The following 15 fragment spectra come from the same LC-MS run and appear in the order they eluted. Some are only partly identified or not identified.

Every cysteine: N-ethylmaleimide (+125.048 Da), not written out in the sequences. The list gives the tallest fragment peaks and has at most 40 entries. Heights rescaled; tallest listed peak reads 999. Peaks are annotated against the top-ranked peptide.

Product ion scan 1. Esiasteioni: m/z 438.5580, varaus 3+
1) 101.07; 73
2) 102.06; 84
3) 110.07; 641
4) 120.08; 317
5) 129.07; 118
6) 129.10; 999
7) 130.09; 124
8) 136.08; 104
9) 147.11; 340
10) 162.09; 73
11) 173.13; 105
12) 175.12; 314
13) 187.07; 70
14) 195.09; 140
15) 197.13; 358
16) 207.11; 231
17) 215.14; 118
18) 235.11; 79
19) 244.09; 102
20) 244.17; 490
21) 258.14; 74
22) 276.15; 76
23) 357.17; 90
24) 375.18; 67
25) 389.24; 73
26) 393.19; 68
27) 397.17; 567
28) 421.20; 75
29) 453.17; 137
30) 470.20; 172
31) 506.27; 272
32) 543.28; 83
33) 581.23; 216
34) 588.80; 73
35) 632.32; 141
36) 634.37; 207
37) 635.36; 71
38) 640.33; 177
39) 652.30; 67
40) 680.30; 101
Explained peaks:
175.12 → y1
393.19 → y2
506.27 → y3
634.37 → y4
588.80 → y9++
195.09 → b2
453.17 → b4
581.23 → b5
680.30 → b6
375.18 → y2-H2O
652.30 → a6
357.17 → int(EQV)
101.07 → imm. Q
102.06 → imm. E
110.07 → imm. H
Top hit: HGEEQVKIW[+31.9898]R [high, 90%]
PTMs: dioxidation on W9; Taxon: Rattus norvegicus; Stretches of unproven order: none

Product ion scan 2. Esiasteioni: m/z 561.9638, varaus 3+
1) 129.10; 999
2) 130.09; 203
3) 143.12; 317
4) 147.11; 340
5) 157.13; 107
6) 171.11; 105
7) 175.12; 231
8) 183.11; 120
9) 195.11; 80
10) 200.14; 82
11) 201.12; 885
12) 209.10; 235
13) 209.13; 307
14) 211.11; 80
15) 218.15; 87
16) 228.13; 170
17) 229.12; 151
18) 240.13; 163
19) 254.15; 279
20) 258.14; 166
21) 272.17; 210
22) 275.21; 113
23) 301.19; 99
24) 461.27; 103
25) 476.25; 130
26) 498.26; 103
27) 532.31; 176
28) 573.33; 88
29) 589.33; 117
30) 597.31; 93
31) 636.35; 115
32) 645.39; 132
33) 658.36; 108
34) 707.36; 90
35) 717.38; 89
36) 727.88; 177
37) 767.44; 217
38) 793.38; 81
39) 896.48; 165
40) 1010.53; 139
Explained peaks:
147.11 → y1
195.11 → y3++
476.25 → y4
589.33 → y5
717.38 → y6
727.88 → y12++
229.12 → b2
129.10 → y1-H2O
130.09 → y1-NH3
258.14 → y2-NH3
211.11 → b2-H2O
201.12 → a2
Top hit: DLTEKEHLQLSNQK with an M+1 precursor [high, 90%]
PTMs: none; Stretches of unproven order: D1-L2, T3-L8, N12-Q13

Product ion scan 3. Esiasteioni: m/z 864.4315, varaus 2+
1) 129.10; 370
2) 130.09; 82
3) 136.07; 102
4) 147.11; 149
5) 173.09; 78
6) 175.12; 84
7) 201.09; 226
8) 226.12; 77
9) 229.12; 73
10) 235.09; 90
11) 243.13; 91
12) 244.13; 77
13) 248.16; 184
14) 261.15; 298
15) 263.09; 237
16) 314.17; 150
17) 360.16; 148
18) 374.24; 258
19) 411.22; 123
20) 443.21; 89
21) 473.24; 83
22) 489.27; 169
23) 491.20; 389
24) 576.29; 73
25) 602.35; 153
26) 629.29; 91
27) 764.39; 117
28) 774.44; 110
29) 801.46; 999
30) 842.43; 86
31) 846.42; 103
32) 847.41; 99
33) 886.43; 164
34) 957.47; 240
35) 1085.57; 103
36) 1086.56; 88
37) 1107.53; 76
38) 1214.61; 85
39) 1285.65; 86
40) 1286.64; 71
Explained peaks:
147.11 → y1
248.16 → y2
411.22 → y3
629.29 → y5
886.43 → y8
957.47 → y9
1085.57 → y10
1214.61 → y11
1285.65 → y12
764.39 → y14++
201.09 → b2
314.17 → b3
443.21 → b4
842.43 → b8
129.10 → y1-H2O
130.09 → y1-NH3
173.09 → a2
136.07 → imm. Y
Top hit: AELEAEKAGTVSMYTK [very high, 99%]
PTMs: none; Taxon: Rattus norvegicus; Stretches of unproven order: A1-E2, G9-V11, S12-M13

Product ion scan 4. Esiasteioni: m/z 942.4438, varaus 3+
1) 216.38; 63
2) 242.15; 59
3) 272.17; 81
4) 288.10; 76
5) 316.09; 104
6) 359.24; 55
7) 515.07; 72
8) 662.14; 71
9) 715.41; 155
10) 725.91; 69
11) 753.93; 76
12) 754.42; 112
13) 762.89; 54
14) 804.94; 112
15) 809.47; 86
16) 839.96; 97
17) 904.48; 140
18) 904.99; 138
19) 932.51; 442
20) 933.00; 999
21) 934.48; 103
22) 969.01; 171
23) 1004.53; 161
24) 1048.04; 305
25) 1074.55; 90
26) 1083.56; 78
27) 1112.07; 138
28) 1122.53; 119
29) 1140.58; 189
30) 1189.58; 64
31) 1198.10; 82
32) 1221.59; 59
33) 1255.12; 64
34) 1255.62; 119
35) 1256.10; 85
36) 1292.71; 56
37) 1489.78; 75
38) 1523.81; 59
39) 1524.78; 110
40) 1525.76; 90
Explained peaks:
753.93 → y15++
839.96 → y17++
904.48 → y18++
969.01 → y19++
1004.53 → y20++
1048.04 → y21++
1083.56 → y22++
1112.07 → y23++
1140.58 → y24++
1198.10 → y25++
1255.12 → y26++
316.09 → b2
1074.55 → y22-H2O++
1189.58 → y25-NH3++
288.10 → a2
1255.62 → y26++ isotope
Top hit: SCNN[+0.9840]GGASAEEATGPGAEPIRGPSLVTR with an M+1 precursor [high, 85%]
PTMs: deamidation on N4; Stretches of unproven order: S1-C2, A12-T13, G14-R28

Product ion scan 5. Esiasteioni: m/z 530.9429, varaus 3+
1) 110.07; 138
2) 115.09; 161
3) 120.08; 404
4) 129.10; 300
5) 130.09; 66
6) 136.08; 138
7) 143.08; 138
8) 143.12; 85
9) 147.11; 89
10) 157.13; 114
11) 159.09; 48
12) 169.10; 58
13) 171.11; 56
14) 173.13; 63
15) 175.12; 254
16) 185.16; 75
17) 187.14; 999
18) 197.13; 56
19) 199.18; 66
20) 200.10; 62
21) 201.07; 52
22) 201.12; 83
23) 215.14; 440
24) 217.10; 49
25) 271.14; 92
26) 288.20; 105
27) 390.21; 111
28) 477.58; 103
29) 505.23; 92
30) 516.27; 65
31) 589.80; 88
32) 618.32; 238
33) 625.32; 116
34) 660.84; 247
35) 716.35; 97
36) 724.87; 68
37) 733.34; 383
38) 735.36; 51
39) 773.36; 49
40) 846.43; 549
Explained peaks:
175.12 → y1
516.27 → y8++
589.80 → y9++
625.32 → y10++
660.84 → y11++
724.87 → y12++
143.08 → b2
271.14 → b3
773.36 → y6-NH3
115.09 → a2
120.08 → imm. F
159.09 → imm. W
Top hit: AAQAAFQLGSPW[+31.9898]RR [very low, 35%]

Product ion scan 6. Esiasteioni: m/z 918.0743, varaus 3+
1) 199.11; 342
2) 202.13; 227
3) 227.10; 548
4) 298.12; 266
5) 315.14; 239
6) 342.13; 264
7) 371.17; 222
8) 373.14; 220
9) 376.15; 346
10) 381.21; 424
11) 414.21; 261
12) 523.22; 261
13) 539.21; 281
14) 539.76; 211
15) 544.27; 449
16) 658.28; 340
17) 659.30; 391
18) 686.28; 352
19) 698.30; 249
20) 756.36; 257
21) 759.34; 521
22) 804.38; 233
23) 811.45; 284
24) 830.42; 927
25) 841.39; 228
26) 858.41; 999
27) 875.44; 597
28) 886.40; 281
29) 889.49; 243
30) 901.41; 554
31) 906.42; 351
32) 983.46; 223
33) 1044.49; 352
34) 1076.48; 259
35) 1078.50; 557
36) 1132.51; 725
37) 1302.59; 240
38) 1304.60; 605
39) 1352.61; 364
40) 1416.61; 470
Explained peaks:
381.21 → y3
1078.50 → y9
539.76 → y9++
1304.60 → y11
414.21 → b3
759.34 → b6
858.41 → b7
1076.48 → b8
886.40 → b14++
371.17 → b6-H2O++
841.39 → b7-NH3
658.28 → b10-H2O++
830.42 → a7
342.13 → int(EDP)
373.14 → int(QED)
698.30 → int(PEDENL)
Top hit: QREPTM[+15.9949]VW[+31.9898]QEDPEPEDENLYAK [very low, 35%]

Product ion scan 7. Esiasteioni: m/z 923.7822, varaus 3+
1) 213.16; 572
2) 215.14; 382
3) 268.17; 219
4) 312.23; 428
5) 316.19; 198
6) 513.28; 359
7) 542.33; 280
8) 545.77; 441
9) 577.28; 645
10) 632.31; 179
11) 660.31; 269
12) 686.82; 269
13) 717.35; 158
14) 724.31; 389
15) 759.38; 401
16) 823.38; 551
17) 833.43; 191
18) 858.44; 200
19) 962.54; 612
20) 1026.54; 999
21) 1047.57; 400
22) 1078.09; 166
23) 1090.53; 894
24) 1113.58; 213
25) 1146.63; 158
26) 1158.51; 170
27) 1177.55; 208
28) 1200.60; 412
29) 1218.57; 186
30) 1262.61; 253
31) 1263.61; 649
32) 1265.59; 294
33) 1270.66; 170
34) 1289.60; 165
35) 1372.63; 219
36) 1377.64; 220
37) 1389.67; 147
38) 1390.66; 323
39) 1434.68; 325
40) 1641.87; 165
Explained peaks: none
Top hit: no reliable match

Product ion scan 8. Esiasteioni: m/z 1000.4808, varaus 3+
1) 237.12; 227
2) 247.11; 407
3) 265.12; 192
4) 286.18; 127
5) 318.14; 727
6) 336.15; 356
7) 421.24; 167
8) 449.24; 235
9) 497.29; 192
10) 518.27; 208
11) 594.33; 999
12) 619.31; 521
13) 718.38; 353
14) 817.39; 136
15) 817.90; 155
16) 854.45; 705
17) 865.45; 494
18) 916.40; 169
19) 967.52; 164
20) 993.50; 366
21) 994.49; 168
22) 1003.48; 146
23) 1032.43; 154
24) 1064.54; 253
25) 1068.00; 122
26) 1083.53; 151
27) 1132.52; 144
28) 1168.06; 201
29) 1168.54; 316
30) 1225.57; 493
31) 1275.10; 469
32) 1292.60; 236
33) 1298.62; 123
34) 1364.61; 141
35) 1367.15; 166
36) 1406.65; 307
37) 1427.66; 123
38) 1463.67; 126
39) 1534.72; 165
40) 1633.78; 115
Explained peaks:
518.27 → y5
619.31 → y6
718.38 → y7
865.45 → y8
993.50 → y9
1064.54 → y10
1292.60 → y11
1406.65 → y12
1534.72 → y13
1633.78 → y14
1003.48 → y17++
1068.00 → y18++
1132.52 → y19++
1168.06 → y20++
1225.57 → y21++
1275.10 → y22++
1367.15 → y24++
265.12 → b2
336.15 → b3
449.24 → b4
1364.61 → b12
1463.67 → b13
994.49 → y17-H2O++
247.11 → b2-H2O
318.14 → b3-H2O
237.12 → a2
421.24 → a4
286.18 → int(TAL)
Top hit: YTALVDAEEKEDVKNCAQFVTGSQAR with an M+2 precursor [very high, 99%]
PTMs: only the fixed ones; Taxon: Rattus norvegicus; Stretches of unproven order: Y1-T2, K10-D12, G22-R26

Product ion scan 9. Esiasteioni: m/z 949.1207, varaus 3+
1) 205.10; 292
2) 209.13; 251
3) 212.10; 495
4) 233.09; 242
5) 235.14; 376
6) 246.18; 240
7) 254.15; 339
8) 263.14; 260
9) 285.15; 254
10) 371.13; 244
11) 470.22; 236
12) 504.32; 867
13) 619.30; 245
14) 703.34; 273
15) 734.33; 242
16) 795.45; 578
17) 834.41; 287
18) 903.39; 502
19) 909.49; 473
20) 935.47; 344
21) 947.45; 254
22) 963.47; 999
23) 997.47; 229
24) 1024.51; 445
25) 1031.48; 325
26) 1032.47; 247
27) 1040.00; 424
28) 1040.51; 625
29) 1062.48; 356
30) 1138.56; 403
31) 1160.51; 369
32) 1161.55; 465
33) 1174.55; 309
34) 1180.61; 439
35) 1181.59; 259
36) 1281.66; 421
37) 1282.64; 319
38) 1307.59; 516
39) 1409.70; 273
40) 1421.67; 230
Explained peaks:
903.39 → y7
1031.48 → y8
1160.51 → y9
1307.59 → y10
263.14 → b2
963.47 → b9
1174.55 → b11
703.34 → b13-NH3++
235.14 → a2
935.47 → a9
1421.67 → precursor++
212.10 → int(PGG)
Top hit: YVRPGGGFEPNFTLFEKCEVNGEK with an M+3 precursor [moderate, 80%] / YVRPGGGFEPN[+0.9840]FTLFEKCEVNGEK with an M+2 precursor [very low, 10%]
A deamidated peptide is hard to tell from a heavier isotope of the unmodified one.
Taxon: Rattus norvegicus
Likely also present: MTPSGYTLDQCIQTGVDNPGHPFIK/3 at m/z 948.78, with b2 233.09, y4 504.32, y7 795.45, y8 909.49, y9 1024.51, y11 1180.61

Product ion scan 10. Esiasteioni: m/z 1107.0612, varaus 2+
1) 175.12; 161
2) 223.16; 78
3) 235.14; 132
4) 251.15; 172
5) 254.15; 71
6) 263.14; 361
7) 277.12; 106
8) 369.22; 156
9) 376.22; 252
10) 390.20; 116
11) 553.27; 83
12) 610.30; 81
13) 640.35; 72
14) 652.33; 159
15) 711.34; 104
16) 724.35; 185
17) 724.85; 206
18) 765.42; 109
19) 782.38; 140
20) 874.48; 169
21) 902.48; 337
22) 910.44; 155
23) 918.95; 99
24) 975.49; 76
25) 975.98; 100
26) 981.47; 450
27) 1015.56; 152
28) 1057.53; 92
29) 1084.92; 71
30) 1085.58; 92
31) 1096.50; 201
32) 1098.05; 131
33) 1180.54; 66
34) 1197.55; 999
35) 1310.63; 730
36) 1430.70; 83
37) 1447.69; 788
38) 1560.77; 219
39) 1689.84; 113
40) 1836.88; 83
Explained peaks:
175.12 → y1
610.30 → y6
711.34 → y7
782.38 → y8
910.44 → y9
981.47 → y10
1096.50 → y11
1197.55 → y12
1310.63 → y13
1447.69 → y14
724.35 → y14++
1560.77 → y15
1836.88 → y17
918.95 → y17++
975.49 → y18++
263.14 → b2
376.22 → b3
652.33 → b5
765.42 → b6
902.48 → b7
1015.56 → b8
1689.84 → b15
1180.54 → y12-NH3
235.14 → a2
874.48 → a7
1098.05 → precursor-NH3++
223.16 → int(LH-CO)
251.15 → int(LH)
277.12 → int(FE)
390.20 → int(LFE)
553.27 → int(YLFE)
724.85 → y14++ isotope
975.98 → y18++ isotope
Top hit: VYLFELHITDAQATSAGGYR with an M+1 precursor [very high, 99%]
PTMs: none; Taxon: Rattus norvegicus; Stretches of unproven order: V1-Y2, F4-E5, A16-Y19

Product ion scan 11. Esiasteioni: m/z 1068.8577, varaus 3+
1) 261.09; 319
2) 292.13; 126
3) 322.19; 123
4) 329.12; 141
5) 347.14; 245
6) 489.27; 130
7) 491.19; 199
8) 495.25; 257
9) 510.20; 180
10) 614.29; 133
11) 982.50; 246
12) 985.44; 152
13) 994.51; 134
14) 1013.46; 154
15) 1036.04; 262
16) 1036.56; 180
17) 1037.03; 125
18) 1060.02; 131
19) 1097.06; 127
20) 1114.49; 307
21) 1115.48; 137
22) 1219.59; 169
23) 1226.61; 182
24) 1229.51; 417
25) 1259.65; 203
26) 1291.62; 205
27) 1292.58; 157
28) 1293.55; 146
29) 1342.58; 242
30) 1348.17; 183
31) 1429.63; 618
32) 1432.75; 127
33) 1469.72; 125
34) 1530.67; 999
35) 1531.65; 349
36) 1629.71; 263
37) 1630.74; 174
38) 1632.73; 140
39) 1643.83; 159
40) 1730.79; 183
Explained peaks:
495.25 → y4
982.50 → y18++
1226.61 → y22++
347.14 → b3
510.20 → b4
329.12 → b3-H2O
Top hit: MSQYLENM[+15.9949]NIGDTIEFRGPNGLLVYQGK with an M+1 precursor [low, 40%] / MSQYLENM[+15.9949]N[+0.9840]IGDTIEFRGPNGLLVYQGK [very low, 10%] / MSQYLEN[+0.9840]M[+15.9949]NIGDTIEFRGPNGLLVYQGK [very low, 10%]
A deamidated peptide is hard to tell from a heavier isotope of the unmodified one.

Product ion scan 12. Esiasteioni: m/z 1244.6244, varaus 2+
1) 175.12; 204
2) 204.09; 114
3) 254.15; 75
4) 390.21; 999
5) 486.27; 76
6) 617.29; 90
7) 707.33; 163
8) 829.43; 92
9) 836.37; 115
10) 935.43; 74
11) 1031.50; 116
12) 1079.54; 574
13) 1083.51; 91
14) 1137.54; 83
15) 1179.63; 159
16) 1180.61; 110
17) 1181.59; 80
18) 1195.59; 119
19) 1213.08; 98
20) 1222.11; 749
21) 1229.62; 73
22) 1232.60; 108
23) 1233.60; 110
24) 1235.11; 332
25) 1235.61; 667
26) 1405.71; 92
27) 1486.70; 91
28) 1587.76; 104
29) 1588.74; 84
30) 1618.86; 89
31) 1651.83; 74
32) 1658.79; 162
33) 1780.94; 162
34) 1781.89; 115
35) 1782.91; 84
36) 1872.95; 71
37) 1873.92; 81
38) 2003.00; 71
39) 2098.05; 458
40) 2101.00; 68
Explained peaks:
175.12 → y1
390.21 → y4
707.33 → y7
836.37 → y8
935.43 → y9
1195.59 → y11
1486.70 → y13
1587.76 → y14
1658.79 → y15
1872.95 → y17
1079.54 → y19++
486.27 → b4
829.43 → b7
1405.71 → b12
1780.94 → b15
2098.05 → b18
1235.11 → precursor-H2O++
1235.61 → precursor-NH3++
Top hit: TLDRETIATYQLFVETTDASGR with an M+1 precursor [very high, 99%]
PTMs: none; Taxon: Rattus norvegicus; Stretches of unproven order: T1-D3, T6-I7, Y10-Q11, T16-D18, A19-G21

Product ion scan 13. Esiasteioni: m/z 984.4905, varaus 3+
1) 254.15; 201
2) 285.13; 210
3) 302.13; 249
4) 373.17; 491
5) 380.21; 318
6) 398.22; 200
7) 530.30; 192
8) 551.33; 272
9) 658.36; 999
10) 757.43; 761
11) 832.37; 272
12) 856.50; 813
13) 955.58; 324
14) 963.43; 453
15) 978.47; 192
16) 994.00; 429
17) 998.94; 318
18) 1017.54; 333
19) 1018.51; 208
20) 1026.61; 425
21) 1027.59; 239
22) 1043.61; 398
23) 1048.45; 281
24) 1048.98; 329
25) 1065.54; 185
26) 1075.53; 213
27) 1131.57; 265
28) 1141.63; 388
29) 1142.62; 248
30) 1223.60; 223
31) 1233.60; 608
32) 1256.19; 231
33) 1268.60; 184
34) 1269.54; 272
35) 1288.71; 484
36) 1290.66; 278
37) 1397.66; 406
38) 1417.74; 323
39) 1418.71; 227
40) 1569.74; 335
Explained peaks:
530.30 → y6
658.36 → y8
757.43 → y9
856.50 → y10
955.58 → y11
1026.61 → y12
1141.63 → y13
1288.71 → y14
1417.74 → y15
994.00 → y20++
1075.53 → y21++
1233.60 → y24++
302.13 → b3
373.17 → b4
1397.66 → b13
832.37 → b15++
963.43 → b17++
998.94 → b18++
1268.60 → b25++
978.47 → precursor-H2O+++
Top hit: VSDAISTQYPVVDHEFDAVVVGAGGAGLR plus a sodium ion in place of a proton (+21.982 Da), site not determined [high, 90%]
Taxon: Rattus norvegicus

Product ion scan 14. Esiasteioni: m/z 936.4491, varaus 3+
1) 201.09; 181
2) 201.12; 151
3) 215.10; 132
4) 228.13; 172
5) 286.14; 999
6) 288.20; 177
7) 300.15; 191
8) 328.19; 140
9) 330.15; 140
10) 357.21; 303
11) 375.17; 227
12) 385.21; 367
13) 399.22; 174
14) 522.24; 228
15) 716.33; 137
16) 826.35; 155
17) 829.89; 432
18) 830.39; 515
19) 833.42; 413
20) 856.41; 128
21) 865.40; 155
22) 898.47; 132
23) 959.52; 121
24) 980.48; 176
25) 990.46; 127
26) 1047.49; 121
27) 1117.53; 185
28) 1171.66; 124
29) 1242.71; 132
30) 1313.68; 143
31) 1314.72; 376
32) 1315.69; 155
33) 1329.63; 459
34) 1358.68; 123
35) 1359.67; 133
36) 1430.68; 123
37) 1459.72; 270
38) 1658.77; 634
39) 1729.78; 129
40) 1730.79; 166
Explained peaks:
375.17 → y2
522.24 → y3
833.42 → y6
980.48 → y7
1117.53 → y8
1329.63 → y10
1430.68 → y11
1658.77 → y13
829.89 → y13++
1729.78 → y14
865.40 → y14++
990.46 → y16++
286.14 → b3
385.21 → b4
856.41 → y14-H2O++
1359.67 → y23-NH3++
1358.68 → b13-H2O
1459.72 → b14-H2O
357.21 → a4
201.12 → int(LS)
215.10 → int(VD)
328.19 → int(DVL)
830.39 → y13++ isotope
1730.79 → y14 isotope
Top hit: AVDVLSELSYAPMTPDHFPTLFCK with an M+1 precursor [very high, 99%]
PTMs: only the fixed ones; Taxon: Rattus norvegicus; Stretches of unproven order: A1-D3, L5-L8, S9-Y10, P12-M13, P15-D16, P19-L21, C23-K24

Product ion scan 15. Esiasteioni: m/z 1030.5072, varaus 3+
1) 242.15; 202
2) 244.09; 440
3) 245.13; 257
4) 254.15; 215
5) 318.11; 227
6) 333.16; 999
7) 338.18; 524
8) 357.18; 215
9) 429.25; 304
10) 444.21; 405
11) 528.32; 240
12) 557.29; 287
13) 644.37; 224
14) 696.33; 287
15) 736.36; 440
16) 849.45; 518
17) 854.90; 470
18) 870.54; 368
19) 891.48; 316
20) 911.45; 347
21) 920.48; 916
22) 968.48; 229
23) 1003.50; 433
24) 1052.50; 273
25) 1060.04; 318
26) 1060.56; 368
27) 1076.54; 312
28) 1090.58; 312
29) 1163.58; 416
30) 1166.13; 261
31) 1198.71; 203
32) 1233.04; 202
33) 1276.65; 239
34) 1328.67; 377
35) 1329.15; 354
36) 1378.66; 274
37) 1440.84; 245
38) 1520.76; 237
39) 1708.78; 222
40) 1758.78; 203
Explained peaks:
338.18 → y2
696.33 → y6
1052.50 → y9
333.16 → b3
Top hit: ANFVPFIAVLKEYCN[+0.9840]TVQLDSGVDYR with an M+2 precursor [low, 50%] / ANFVPFIAVLKEYCNTVQLDSGVDYR with an M+3 precursor [very low, 5%]
A deamidated peptide is hard to tell from a heavier isotope of the unmodified one.

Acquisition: Sample: Rattus norvegicus. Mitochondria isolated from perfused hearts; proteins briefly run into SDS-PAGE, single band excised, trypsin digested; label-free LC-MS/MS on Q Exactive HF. Sample conditions: material: cardiac mitochondria; treatment: ex vivo ischemia-reperfusion; medium: hyperglycemic Krebs-Henseleit buffer. Protease for the digest: trypsin. Instrument for these spectra: Q Exactive HF.